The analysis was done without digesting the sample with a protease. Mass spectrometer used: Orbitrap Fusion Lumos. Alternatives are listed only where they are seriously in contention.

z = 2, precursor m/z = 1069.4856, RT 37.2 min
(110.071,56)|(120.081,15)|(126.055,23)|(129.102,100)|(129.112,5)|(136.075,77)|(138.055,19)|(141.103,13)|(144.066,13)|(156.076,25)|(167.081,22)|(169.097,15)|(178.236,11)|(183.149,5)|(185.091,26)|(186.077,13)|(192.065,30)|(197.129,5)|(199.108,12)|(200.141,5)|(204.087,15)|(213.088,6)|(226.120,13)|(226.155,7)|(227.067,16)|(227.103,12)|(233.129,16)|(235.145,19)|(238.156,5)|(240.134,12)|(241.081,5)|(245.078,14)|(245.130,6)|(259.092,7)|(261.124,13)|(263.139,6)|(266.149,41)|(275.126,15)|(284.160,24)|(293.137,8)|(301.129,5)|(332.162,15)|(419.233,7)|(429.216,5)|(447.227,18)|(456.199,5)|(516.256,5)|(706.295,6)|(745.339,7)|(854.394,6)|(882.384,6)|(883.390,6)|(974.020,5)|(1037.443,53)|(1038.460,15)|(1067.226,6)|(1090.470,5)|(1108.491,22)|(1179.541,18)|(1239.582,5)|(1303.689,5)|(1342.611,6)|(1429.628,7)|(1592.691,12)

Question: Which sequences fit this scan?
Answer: YVPSVYSYAAPYASYYHH
ID confidence: 0.99

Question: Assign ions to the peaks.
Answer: 110.07 = imm. H, 136.08 = imm. Y, 156.08 = y1, 235.15 = a2, 240.13 = int. AAP, 245.13 = b2-H2O, 263.14 = b2, 266.15 = int. VPS-H2O, 275.13 = y2-H2O, 284.16 = int. VPS, 293.14 = y2, 332.16 = int. APY, 419.23 = a4, 429.22 = b4-H2O, 447.23 = b4, 456.20 = y3, 706.30 = y5, 1037.44 = y8, 1090.47 = y9-H2O, 1108.49 = y9, 1179.54 = y10, 1342.61 = y11, 1429.63 = y12, 1592.69 = y13

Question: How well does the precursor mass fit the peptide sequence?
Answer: m/z calculated: 1069.4863. Resulting error: -0.7 ppm.

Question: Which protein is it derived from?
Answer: Cuticle protein 12.5-like (LOC103511709, A0A1S3D5E8), residues 138 to 155.